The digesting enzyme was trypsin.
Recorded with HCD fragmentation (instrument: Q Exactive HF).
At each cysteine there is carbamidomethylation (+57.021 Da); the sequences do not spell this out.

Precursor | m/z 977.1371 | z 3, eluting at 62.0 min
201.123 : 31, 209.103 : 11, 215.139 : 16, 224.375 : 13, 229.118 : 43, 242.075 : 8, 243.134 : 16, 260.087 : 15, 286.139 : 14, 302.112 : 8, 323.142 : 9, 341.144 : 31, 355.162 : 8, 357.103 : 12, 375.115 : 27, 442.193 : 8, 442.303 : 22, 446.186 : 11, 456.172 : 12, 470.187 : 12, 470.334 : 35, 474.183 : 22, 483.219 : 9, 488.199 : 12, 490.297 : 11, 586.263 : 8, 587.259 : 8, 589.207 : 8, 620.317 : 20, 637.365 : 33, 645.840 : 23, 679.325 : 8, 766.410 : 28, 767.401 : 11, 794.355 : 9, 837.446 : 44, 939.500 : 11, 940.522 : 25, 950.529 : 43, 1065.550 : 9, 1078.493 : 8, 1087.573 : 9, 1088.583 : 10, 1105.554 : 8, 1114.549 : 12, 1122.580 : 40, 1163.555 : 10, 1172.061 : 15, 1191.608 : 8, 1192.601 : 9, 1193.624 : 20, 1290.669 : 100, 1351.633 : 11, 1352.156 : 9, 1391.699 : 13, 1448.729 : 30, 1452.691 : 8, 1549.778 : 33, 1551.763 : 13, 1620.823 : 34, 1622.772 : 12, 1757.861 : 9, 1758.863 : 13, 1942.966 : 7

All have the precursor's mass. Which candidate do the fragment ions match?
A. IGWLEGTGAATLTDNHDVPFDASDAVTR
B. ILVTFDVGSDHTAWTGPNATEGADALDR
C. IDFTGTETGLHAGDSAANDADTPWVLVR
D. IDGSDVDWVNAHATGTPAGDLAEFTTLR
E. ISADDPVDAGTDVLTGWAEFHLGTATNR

D.

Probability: 99%
Assigned peaks: a2 at 201.123, internal AH at 209.103, internal TL at 215.139, b2 at 229.118, internal DGS-H2O at 242.075, internal DGS at 260.087, b3 at 286.139, internal DW at 302.112, internal PAGD at 341.144, b4-H2O at 355.162, internal DGSD at 375.115, b5-H2O at 470.187, b5 at 488.199, y4 at 490.297, b6 at 587.259, y5 at 637.365, y12^2+ at 645.840, y6 at 766.410, y7 at 837.446, y8 at 950.529, y9 at 1065.550, y10-NH3 at 1105.554, y21^2+ at 1114.549, y10 at 1122.580, y22-NH3^2+ at 1163.555, y22^2+ at 1172.061, y11 at 1193.624, y12 at 1290.669, y13 at 1391.699, y14 at 1448.729, y15 at 1549.778, y16 at 1620.823, y17 at 1757.861, y17 isotope at 1758.863, y19 at 1942.966